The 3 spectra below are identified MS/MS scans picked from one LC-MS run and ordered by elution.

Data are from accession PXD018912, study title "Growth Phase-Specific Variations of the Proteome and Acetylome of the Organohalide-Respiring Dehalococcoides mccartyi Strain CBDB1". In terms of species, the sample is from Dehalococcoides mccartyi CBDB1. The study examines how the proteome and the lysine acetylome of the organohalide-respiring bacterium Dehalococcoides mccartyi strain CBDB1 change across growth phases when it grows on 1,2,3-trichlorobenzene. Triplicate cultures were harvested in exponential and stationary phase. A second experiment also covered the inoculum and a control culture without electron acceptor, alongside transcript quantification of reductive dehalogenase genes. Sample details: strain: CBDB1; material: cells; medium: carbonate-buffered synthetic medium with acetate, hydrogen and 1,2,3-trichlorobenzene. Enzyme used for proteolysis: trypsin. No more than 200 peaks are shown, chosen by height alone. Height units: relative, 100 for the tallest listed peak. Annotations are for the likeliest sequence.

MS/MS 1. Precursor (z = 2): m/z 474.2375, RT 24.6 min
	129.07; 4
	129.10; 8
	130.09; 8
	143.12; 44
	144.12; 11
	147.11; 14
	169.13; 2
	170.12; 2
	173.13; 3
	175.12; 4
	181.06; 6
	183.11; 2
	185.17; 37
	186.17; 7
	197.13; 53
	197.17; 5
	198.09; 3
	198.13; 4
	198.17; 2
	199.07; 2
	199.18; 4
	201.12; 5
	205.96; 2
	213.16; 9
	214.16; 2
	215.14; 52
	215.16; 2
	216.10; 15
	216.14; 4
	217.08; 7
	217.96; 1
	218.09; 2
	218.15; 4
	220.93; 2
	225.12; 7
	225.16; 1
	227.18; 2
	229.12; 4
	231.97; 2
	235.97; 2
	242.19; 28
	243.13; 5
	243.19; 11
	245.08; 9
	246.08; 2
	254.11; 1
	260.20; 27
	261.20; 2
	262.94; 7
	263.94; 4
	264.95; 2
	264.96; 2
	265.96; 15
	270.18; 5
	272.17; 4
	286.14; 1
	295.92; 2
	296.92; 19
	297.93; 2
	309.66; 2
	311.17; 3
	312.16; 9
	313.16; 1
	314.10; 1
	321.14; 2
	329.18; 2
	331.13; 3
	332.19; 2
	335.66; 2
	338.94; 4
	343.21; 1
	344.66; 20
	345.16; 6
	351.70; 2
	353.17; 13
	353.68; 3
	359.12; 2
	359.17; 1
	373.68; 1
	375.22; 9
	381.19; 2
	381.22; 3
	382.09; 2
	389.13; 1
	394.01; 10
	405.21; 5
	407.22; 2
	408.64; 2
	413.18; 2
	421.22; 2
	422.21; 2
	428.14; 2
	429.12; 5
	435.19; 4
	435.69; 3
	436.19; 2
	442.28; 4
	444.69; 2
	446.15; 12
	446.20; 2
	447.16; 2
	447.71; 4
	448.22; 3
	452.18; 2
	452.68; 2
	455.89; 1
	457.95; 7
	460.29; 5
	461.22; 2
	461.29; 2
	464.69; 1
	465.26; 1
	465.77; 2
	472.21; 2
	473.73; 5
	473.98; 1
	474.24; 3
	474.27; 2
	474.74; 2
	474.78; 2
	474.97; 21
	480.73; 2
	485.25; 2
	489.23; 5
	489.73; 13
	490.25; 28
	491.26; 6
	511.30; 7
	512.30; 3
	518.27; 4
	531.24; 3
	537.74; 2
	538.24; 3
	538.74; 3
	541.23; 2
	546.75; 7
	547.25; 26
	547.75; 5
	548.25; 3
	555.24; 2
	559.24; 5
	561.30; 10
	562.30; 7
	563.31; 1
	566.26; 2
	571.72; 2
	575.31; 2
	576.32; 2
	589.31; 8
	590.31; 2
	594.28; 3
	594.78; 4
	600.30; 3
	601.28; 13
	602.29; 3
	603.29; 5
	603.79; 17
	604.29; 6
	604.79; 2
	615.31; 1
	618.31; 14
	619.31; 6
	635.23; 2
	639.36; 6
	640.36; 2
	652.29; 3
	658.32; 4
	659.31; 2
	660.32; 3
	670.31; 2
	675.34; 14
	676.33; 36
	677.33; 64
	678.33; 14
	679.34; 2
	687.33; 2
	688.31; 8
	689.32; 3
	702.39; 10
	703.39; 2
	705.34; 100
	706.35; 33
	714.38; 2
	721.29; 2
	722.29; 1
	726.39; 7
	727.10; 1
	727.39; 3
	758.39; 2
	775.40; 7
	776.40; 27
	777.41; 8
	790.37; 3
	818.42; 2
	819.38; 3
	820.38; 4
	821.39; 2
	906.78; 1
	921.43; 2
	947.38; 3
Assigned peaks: 129.10 = y1-H2O, 130.09 = y1-NH3, 147.11 = y1, 215.14 = a2, 216.14 = a2 iso1, 225.12 = b2-H2O, 242.19 = y2-H2O, 243.13 = b2, 243.19 = y2-H2O iso1, 260.20 = y2, 261.20 = y2 iso1, 309.66 = y5++, 311.17 = int. ISQ-H2O, 312.16 = b3-H2O, 313.16 = b3-H2O iso1, 329.18 = int. ISQ, 331.13 = int. SQD, 344.66 = y6-NH3++, 345.16 = y6-NH3++ iso1, 353.17 = y6++, 353.68 = y6++ iso1, 359.12 = int. QDD, 375.22 = y3, 446.15 = int. SQDD, 447.16 = int. SQDD iso1, 472.21 = int. QDDL, 474.24 = precursor++, 474.74 = precursor++ iso1, 490.25 = y4, 491.26 = y4 iso1, 555.24 = b5-H2O, 600.30 = y5-H2O, 601.28 = y5-NH3, 602.29 = y5-NH3 iso1, 618.31 = y5, 619.31 = y5 iso1, 687.33 = y6-H2O, 688.31 = y6-NH3, 689.32 = y6-NH3 iso1, 705.34 = y6, 706.35 = y6 iso1, 818.42 = y7
Proposed peptides:
1) EISQDDLK (confidence 0.98)
Modifications: none
Chemical formula: C39H66N10O17
Bond coverage: 7 of 7
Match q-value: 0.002
Organism: Dehalococcoides mccartyi

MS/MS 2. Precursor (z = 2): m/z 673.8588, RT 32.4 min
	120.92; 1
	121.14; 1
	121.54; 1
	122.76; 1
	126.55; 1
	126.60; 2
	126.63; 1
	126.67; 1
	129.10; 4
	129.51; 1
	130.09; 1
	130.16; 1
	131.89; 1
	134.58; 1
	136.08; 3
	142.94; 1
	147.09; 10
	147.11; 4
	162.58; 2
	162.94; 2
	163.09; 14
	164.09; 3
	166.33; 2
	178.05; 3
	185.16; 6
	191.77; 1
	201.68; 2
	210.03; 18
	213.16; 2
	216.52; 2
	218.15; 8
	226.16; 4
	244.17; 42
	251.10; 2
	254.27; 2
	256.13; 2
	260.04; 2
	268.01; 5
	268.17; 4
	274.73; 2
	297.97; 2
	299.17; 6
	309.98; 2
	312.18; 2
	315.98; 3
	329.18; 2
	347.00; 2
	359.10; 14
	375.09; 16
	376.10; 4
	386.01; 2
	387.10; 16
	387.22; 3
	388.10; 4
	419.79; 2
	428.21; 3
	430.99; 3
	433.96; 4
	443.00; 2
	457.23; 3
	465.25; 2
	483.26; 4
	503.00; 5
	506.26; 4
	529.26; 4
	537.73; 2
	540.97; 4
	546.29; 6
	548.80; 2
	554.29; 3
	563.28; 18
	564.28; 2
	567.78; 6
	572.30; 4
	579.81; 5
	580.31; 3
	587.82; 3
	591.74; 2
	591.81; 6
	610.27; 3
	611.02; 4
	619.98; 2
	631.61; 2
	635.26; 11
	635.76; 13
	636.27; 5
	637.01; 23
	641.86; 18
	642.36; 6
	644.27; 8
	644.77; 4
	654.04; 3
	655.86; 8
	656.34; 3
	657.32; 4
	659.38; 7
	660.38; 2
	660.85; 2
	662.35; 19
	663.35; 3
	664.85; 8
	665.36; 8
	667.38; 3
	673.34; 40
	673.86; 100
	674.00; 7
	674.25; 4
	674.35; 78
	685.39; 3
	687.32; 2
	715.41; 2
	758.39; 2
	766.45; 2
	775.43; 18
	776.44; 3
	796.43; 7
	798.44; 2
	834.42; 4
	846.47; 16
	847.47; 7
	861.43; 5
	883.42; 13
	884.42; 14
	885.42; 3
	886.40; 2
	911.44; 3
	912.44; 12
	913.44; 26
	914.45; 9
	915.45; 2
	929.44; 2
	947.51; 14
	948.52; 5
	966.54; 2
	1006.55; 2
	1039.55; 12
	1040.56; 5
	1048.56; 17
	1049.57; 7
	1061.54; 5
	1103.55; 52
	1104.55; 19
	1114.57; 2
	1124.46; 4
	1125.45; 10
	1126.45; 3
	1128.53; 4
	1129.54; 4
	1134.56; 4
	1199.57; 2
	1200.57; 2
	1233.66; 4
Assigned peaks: 129.10 = y1-H2O, 130.09 = y1-NH3, 147.11 = y1, 226.16 = y2-H2O, 244.17 = y2, 268.17 = b3-H2O, 329.18 = int. TLGG, 465.25 = y8-H2O++, 587.82 = y11++, 641.86 = precursor-CH4SO++, 642.36 = precursor-CH4SO++ iso1, 664.85 = precursor-H2O++, 667.38 = b8-H2O, 673.86 = precursor++, 674.35 = precursor++ iso1, 685.39 = b8, 834.42 = y7, 1039.55 = b11-CH4SO, 1040.56 = b11-CH4SO iso1, 1061.54 = y10, 1103.55 = b11, 1104.55 = b11 iso1
Proposed peptides:
1) ATLGGLTAM(ox)RDPK (confidence 0.85)
2) other (confidence 0.15)
Modifications: oxidation on M9
Chemical formula: C56H99N17O19S
Bond coverage: 6 of 12
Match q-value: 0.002
Organism: Dehalococcoides mccartyi
Likely also present: LGQTTAIVGGTGSGK (2+, m/z 673.87): 299.17 = b3, 506.26 = y6, 563.28 = y7, 572.30 = b6, 662.35 = y8, 775.43 = y9, 846.47 = y10, 947.51 = y11, 1048.56 = y12

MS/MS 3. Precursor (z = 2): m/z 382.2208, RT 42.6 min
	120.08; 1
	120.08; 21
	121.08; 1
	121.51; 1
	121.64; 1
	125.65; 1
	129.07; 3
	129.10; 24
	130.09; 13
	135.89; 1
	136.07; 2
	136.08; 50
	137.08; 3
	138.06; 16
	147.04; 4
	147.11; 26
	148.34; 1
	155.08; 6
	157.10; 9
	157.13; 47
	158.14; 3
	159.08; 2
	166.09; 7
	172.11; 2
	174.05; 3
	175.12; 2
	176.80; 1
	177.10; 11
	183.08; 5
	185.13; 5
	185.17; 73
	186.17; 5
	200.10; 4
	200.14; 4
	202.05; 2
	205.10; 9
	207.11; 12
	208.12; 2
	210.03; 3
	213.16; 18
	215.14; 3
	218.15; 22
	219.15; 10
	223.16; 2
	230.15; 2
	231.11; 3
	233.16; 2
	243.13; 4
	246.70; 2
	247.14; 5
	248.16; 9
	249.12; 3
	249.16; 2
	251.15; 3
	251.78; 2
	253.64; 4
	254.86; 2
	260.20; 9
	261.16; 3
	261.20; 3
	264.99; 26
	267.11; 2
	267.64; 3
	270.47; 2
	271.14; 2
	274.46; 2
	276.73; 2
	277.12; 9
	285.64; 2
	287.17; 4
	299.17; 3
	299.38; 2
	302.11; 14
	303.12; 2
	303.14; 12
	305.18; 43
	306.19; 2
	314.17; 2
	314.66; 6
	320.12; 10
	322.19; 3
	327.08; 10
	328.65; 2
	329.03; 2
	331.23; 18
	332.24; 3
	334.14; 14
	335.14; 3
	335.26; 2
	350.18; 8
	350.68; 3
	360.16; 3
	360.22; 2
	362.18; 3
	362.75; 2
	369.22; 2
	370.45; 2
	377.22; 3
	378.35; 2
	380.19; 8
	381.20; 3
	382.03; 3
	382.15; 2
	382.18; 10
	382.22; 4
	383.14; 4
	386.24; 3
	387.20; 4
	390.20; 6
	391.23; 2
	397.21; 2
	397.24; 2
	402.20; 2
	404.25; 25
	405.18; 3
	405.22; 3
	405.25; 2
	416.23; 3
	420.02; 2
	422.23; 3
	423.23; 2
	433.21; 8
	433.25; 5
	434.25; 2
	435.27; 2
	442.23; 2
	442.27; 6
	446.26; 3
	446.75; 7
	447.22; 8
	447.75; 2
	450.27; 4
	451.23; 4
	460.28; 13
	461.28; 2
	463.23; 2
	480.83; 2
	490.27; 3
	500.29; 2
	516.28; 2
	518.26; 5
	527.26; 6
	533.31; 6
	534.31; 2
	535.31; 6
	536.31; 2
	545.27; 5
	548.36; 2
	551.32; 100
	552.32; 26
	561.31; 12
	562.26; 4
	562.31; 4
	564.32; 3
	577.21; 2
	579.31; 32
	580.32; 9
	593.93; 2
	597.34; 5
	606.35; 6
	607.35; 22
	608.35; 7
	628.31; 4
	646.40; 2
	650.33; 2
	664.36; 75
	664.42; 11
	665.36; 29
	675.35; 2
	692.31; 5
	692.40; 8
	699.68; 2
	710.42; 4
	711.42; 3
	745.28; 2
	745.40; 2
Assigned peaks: 120.08 = Imm-F, 121.08 = Imm-F iso1, 129.10 = a2, 130.09 = y1-NH3, 147.11 = y1, 157.10 = b2, 200.14 = y2-H2O, 218.15 = y2, 314.17 = int. ELA, 331.23 = y3, 332.24 = y3 iso1, 334.14 = int. GFE, 335.14 = int. GFE iso1, 382.22 = precursor++, 390.20 = int. FEL, 405.22 = a4, 433.21 = b4, 442.27 = y4-H2O, 447.22 = int. GFEL, 460.28 = y4, 461.28 = y4 iso1, 607.35 = y5, 608.35 = y5 iso1
Proposed peptides:
1) VGFELAK (confidence 0.95)
Modifications: none
Chemical formula: C36H58N8O10
Bond coverage: 5 of 6
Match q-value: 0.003
Organism: Dehalococcoides mccartyi